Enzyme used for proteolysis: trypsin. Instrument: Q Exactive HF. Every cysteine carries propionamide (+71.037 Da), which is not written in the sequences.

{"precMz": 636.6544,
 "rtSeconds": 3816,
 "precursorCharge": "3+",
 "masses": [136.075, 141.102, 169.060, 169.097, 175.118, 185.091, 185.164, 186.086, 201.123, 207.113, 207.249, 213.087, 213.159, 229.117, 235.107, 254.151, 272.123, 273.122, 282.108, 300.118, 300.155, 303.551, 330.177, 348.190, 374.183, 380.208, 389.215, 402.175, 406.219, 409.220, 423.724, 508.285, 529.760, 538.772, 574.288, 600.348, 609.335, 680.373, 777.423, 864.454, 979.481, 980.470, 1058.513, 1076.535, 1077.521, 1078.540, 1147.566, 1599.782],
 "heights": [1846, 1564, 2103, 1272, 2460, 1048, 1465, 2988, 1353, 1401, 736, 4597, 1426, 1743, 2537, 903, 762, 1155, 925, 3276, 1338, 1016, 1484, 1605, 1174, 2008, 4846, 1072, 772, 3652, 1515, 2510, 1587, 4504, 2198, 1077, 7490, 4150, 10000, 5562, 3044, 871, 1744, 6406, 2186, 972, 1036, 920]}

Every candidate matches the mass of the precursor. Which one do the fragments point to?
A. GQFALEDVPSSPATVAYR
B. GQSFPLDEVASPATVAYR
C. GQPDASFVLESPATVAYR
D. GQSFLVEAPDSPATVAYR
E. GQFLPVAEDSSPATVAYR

D. b and y ions matched: 9 for A, 10 for B, 9 for C, 15 for D and 9 for E.

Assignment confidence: 0.99
Annotated peaks: 777.423 is y7, 609.335 is y5, 1076.535 is y10, 864.454 is y8, 389.215 is y7²⁺, 213.087 is internal-PD, 538.772 is y10²⁺, 680.373 is y6, 409.220 is y3, 300.118 is internal-PDS, 979.481 is y9, 186.086 is b2, 235.107 is internal-SF, 508.285 is y4, 175.118 is y1, 574.288 is y11²⁺, 169.060 is b2-NH3, 380.208 is y7-H2O²⁺, 136.075 is imm. Y, 1058.513 is y10-H2O, 229.117 is internal-VE, 348.190 is internal-SFL, 529.760 is y10-H2O²⁺, 141.102 is internal-AP-CO, 423.724 is y8-H2O²⁺, 185.164 is internal-LV-CO, 213.159 is internal-LV, 207.113 is internal-SF-CO, 201.123 is internal-TV, 300.155 is internal-VEA, 169.097 is internal-AP, 273.122 is b3, 402.175 is b4-H2O, 185.091 is internal-SP, 1147.566 is y11, 282.108 is internal-PDS-H2O